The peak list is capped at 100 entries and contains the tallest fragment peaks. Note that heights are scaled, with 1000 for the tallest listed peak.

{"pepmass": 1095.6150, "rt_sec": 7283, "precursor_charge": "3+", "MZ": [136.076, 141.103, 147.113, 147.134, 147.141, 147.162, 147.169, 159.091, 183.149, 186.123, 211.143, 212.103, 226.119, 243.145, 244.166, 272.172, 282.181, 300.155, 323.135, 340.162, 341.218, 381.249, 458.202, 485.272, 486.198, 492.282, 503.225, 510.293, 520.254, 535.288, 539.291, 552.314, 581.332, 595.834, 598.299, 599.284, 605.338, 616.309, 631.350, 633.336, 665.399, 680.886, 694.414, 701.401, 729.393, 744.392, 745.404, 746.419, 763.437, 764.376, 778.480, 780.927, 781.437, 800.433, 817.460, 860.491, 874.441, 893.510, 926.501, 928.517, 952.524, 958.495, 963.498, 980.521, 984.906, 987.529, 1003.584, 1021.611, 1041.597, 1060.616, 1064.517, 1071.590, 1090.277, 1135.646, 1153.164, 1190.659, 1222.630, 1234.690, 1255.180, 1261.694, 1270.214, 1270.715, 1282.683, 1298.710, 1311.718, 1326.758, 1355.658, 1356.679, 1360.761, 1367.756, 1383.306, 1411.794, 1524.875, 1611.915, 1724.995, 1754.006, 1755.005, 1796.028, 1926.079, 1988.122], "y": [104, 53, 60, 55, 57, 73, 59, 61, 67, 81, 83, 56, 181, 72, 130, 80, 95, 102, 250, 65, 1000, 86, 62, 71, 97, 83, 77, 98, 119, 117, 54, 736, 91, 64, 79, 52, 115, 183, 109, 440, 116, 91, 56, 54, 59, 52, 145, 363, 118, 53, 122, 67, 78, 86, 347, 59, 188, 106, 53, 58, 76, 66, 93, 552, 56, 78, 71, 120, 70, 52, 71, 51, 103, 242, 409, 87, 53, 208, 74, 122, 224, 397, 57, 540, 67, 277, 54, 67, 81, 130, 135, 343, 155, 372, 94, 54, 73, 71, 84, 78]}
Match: [Carbamidomethyl]-YNGKLIAYPIAVEALSLIYNKDLLPNPPK
Confidence: tentative, 40%
Next best: YNGK[Carbamidomethyl]LIAYPIAVEALSLIYNKDLLPNPPK (doubtful, 35%)
Localization is not certain.
Measured neutral mass: 3283.823 Da
Ions assigned for the leading candidate: y3 = 341.218; y5 = 552.314; b8 = 980.521; y11 = 1298.710; b5 = 633.336; y21++ = 1153.164; y23++ isotope = 1270.715; y14 = 1611.915; b6 = 746.419; b7 = 817.460; y12 = 1411.794; y24++ = 1326.758; y10 = 1135.646; y23++ = 1270.214; y22++ = 1234.690; b5-NH3 = 616.309; y13 = 1524.875; b13++ = 745.404; y25++ = 1383.306; y2 = 244.166; y7 = 778.480; b11 = 1261.694; y9 = 1021.611; b4 = 520.254; y5-NH3 = 535.288; y6 = 665.399; a5 = 605.338; b11++ = 631.350; y8 = 893.510; Imm-Y = 136.076; AVE internal = 300.155; PIAVE internal = 510.293; PIA internal = 282.181; y15 = 1724.995; b8-NH3 = 963.498; b12++ = 680.886; PIAVEA internal = 581.332; b10 = 1190.659; b7-NH3 = 800.433; PIAV internal = 381.249; PI internal = 211.143; GK internal = 186.123; b12 = 1360.761; b4-NH3 = 503.225; a8 = 952.524; NK internal = 243.145; y16 = 1796.028; y9-H2O = 1003.584; PI-CO internal = 183.149; b14++ = 780.927; b10++ = 595.834; y1 = 147.113; b6-NH3 = 729.393; b17-H2O++ = 928.517; PN internal = 212.103; b9++ = 539.291

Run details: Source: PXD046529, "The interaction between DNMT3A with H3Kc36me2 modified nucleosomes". The analysed material came from Homo sapiens. Experimental condition: material: recombinant DNMT3A1 (1-427) in complex with H3Kc36me2 nucleosomes; treatment: EDC/sulfo-NHS cross-linking; extract: gel bands above DNMT3A1 1-427, tryptic digest. The peptides result from digestion with trypsin. Measured on Orbitrap Fusion Lumos.